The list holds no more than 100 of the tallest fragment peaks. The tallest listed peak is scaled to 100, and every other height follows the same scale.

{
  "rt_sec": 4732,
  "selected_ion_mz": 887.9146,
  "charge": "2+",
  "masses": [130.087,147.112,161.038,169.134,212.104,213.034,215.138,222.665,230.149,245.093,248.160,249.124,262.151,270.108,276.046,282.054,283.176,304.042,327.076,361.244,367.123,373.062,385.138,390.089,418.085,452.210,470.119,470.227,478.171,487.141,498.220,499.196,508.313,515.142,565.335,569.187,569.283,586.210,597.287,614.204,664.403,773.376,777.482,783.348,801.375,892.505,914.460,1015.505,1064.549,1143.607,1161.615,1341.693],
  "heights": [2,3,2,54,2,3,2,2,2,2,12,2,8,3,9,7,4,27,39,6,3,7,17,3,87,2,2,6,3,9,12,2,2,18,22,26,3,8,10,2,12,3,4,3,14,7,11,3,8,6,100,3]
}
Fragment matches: 147.112 -> y1 +K, 248.160 -> y2 +T, 361.244 -> y3 +I, 508.313 -> y4 +F, 565.335 -> y5 +G, 664.403 -> y6 +V, 777.482 -> y7 +I, 892.505 -> y8 +D, 1064.549 -> y10 +GD, 1161.615 -> y11 +P, 418.085 -> b3 +C(cam)C(cam)N(-nh3), 515.142 -> b4 +P, 614.204 -> b5 +V, 130.087 -> y1-NH3, 230.149 -> y2-H2O, 1143.607 -> y11-H2O, 390.089 -> a3, 487.141 -> a4, 586.210 -> a5, 215.138 -> int IT, 270.108 -> int PGD, 385.138 -> int PGDD, 498.220 -> int PGDDI, 597.287 -> int PGDDIV
Assignment: C(cam)C(cam)N(-nh3)PVPGDDIVGFITK
Confidence: 0.75

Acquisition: The proteins had been digested by trypsin. Acquired with HCD fragmentation.